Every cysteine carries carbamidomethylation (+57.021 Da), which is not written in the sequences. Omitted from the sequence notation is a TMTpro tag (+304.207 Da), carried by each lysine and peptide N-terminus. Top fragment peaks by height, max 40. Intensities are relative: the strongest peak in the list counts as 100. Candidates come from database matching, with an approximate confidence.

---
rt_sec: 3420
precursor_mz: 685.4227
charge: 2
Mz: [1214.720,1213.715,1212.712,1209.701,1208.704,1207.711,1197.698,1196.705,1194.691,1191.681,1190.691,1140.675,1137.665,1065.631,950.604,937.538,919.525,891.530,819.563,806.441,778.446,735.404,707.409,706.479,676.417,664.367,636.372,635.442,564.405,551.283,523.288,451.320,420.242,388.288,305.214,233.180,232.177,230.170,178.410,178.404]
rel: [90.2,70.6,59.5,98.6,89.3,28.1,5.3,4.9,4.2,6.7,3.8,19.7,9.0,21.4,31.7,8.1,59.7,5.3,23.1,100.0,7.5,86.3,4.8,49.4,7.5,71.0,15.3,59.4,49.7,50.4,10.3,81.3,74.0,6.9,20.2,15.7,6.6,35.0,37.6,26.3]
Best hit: DMLAALK
Estimated confidence: 99%
Mods: only the fixed ones; Formula: C49[13C]14H110N10[15N]4O16S; Calculated mass: 1368.8296 Da; Precursor mass error: +0.9 ppm; Measured neutral mass: 1368.831 Da
Fragment ions: 451.320 is y1 | 564.405 is y2 | 635.442 is y3 | 706.479 is y4 | 819.563 is y5 | 950.604 is y6 | 420.242 is b1 | 551.283 is b2 | 664.367 is b3 | 735.404 is b4 | 806.441 is b5 | 919.525 is b6 | 523.288 is a2 | 636.372 is a3 | 707.409 is a4 | 778.446 is a5 | 891.530 is a6 | 676.417 is precursor-H2O++ | 305.214 is whole tag

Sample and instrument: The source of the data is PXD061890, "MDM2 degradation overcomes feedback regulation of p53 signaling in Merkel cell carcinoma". Species of origin: Homo sapiens. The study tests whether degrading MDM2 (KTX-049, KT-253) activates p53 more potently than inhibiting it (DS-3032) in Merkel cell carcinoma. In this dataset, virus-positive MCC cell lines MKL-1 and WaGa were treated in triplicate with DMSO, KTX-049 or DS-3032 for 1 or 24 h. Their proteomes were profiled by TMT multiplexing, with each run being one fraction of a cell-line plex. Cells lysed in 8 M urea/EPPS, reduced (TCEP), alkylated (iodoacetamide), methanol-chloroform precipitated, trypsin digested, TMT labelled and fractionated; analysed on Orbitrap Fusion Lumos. Protease used: trypsin. The peptide ions were fragmented by HCD; the mass spectrometer was Orbitrap Fusion Lumos.